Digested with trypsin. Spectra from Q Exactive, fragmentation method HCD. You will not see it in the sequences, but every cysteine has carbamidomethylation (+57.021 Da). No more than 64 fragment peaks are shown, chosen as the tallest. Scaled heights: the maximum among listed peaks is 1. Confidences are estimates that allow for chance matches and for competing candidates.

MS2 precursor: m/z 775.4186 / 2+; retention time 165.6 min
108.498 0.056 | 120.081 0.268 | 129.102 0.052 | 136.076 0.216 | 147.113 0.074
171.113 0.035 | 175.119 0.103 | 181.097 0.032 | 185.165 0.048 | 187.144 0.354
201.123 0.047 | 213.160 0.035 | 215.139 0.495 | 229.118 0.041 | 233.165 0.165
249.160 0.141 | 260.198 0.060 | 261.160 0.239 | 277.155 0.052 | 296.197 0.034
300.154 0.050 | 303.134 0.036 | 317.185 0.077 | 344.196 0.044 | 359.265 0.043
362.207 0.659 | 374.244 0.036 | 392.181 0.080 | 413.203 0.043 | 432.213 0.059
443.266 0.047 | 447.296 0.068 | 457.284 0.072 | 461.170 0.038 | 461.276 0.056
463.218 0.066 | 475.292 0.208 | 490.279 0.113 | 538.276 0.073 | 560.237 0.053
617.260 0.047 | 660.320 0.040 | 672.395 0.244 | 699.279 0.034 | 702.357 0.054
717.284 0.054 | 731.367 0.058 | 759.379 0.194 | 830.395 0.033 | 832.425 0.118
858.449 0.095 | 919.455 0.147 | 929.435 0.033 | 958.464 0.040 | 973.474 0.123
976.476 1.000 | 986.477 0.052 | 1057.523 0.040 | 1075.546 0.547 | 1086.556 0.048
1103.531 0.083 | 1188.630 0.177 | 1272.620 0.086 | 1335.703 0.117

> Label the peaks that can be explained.
120.081 imm F | 129.102 y1-H2O | 147.113 y1 | 185.165 internal LV-CO | 187.144 a2 | 201.123 internal EV-CO | 213.160 internal LV | 215.139 b2 | 229.118 internal EV | 233.165 internal LF-CO | 260.198 y2 | 261.160 internal LF | 344.196 b3-H2O | 359.265 y3 | 362.207 b3 | 374.244 internal LFL | 413.203 internal PSEV | 447.296 a4 | 457.284 b4-H2O | 475.292 b4 | 538.276 y10^2+ | 672.395 y6 | 832.425 y7 | 919.455 y8 | 958.464 y9-H2O | 976.476 y9 | 1075.546 y10 | 1188.630 y11 | 1272.620 b12-H2O | 1335.703 y12

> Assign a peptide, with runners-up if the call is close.
TLFLVGSCPSEVIK
Confidence in the match: 0.99

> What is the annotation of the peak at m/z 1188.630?
At m/z 1188.630 the ion is y11, which denotes the last 11 residues (LVGSCPSEVIK), charge 1+.

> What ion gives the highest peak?
The ion y9 accounts for m/z 976.476: the last 9 residues (GSCPSEVIK), charge 1+.